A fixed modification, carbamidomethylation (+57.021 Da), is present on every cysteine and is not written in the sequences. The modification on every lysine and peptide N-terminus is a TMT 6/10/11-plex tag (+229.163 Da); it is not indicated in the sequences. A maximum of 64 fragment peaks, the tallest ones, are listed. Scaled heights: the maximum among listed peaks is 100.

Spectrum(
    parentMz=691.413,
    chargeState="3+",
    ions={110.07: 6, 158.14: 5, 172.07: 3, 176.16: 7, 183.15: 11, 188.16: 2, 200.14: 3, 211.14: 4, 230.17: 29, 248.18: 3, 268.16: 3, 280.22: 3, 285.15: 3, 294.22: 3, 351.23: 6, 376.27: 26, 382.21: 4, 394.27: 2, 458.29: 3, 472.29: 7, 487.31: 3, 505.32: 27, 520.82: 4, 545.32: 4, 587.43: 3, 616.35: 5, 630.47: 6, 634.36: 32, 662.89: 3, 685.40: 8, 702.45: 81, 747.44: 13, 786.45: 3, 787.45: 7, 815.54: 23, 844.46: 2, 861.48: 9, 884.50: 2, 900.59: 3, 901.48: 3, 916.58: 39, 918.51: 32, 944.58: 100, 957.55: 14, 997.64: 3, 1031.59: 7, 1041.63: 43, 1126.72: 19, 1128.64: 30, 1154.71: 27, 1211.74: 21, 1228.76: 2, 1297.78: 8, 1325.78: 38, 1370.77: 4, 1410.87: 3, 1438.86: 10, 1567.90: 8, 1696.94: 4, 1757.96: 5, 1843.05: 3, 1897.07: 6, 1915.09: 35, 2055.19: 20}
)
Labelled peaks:
376.27,y1+ +K
505.32,y2+ +E
634.36,y3+ +E
747.44,y4+ +L
861.48,y5+ +N
918.51,y6+ +G
1031.59,y7+ +L
1128.64,y8+ +P
1370.77,y10+ +LE
587.43,b1+ +K
294.22,b1++
702.45,b2+ +D
815.54,b3+ +L
944.58,b4+ +E
1041.63,b5+ +P
1154.71,b6+ +L
1211.74,b7+ +G
1325.78,b8+ +N
1438.86,b9+ +L
1567.90,b10+ +E
1696.94,b11+ +E
487.31,y2-H2O+
616.35,y3-H2O+
844.46,y5-NH3+
901.48,y6-NH3+
916.58,a4+
1126.72,a6+
1297.78,a8+
1410.87,a9+
685.40,precursor-H2O+++
172.07,internal GN
183.15,internal PL-CO
211.14,internal PL
268.16,internal PLG
285.15,internal LGN
382.21,internal PLGN
230.17,whole tag
Ranking:
1) KDLEPLGNLEEK [0.99]
PTMs: only the fixed ones | Chemical formula: C84[13C]12H161N18[15N]3O28 | Monoisotopic mass: 2071.2134 Da | Explained intensity: 80% | Measured neutral mass: 2071.217 Da

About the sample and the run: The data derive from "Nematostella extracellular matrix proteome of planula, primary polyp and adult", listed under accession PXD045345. Sampled organism(s): Nematostella vectensis. Experimental condition: material: decellularized mesoglea (extracellular matrix). The peptides come from proteins digested with trypsin. Instrument of acquisition: Q Exactive.